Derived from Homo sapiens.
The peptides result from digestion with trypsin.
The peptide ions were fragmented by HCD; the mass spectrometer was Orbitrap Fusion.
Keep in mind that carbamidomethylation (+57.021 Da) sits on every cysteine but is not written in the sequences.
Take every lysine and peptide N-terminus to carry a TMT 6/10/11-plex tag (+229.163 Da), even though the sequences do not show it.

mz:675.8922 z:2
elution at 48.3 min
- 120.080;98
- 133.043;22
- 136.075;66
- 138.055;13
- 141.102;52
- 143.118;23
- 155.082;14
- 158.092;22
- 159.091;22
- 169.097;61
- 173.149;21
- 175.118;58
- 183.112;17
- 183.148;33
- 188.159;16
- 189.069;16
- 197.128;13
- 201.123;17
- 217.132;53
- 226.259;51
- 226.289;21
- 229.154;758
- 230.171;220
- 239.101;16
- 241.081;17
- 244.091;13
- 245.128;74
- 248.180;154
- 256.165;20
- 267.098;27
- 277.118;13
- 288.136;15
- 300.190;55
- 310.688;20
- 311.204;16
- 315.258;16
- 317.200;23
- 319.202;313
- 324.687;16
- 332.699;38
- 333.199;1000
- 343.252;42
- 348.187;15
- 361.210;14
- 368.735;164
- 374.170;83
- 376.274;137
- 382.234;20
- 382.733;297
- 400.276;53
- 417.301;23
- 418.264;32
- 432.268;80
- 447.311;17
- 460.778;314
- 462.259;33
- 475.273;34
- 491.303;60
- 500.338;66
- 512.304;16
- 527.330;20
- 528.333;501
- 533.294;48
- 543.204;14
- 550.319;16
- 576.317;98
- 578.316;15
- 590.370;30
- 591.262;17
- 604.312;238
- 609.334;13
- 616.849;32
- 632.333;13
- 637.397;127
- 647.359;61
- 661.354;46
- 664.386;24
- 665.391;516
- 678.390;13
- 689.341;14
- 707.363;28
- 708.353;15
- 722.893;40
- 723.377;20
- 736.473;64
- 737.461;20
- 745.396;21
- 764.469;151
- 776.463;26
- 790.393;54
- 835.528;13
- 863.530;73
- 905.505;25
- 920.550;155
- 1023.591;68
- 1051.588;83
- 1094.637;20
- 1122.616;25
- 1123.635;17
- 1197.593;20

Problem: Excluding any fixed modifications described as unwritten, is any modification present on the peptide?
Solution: None.

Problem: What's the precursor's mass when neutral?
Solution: The calculation (m/z − 1.00728) × 2 returns 1349.770 Da.

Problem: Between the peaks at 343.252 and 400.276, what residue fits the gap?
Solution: Delta = 57.024; match: glycine (G) (residue mass 57.021).

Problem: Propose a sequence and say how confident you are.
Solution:
1) LGQHVVGMAPL [0.99]

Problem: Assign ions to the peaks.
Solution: internal AP-CO at 141.102, internal AP at 169.097, internal GM at 189.069, y2 at 229.154, tag ion at 230.171, internal VVG at 256.165, internal VGM at 288.136, y3 at 300.190, a1 at 315.258, b1 at 343.252, b5^2 at 382.733, b2 at 400.276, b6^2 at 432.268, b7^2 at 460.778, a3 at 500.338, b3 at 528.333, a4 at 637.397, b4 at 665.391, a6 at 835.528, b6 at 863.530, b7 at 920.550, a8 at 1023.591, b8 at 1051.588, a9 at 1094.637, b9 at 1122.616

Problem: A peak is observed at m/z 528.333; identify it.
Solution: m/z 528.333 is identified as b3, representing the first 3 residues (LGQ), charge 1+.

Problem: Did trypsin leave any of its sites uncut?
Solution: Count: 0.

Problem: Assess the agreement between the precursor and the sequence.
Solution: We calculate m/z 675.8919, so the error is +0.5 ppm.